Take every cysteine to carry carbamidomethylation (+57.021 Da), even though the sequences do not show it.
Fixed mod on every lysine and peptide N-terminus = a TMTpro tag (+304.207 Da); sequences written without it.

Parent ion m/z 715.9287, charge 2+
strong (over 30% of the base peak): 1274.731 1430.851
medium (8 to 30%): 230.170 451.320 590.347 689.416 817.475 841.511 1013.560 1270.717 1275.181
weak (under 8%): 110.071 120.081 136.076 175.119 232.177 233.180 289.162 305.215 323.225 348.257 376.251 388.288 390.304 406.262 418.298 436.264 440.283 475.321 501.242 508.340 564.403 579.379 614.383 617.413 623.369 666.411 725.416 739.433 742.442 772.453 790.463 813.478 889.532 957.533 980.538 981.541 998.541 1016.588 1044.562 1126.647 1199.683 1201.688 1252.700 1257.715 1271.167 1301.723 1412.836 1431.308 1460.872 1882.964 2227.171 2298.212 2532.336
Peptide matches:
- LGDVQYK, 99%
Backbone bonds with an ion: 6 of 6 | Measured neutral mass: 1429.843 Da
Ion assignments:
Imm-Y: 136.08
cleaved tag: 305.22
a(1): 390.30
b(1): 418.30
y(1): 451.32
b(2): 475.32
b(3): 590.35
y(2): 614.38
b(4): 689.42
y(3)-NH3: 725.42
y(3): 742.44
b(5): 817.48
y(4): 841.51
b(6): 980.54
y(6): 1013.56
p: 1430.85

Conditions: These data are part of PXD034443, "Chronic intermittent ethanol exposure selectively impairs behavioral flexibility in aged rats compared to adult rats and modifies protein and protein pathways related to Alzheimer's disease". The sample was prepared from Rattus norvegicus. Conditions of this sample: material: hippocampus; time: young adult (8 weeks old at start); tmt mix: ethanol gavage and water gavage rats; fraction: 7. For digestion, trypsin was used. Which instrument? Q Exactive HF.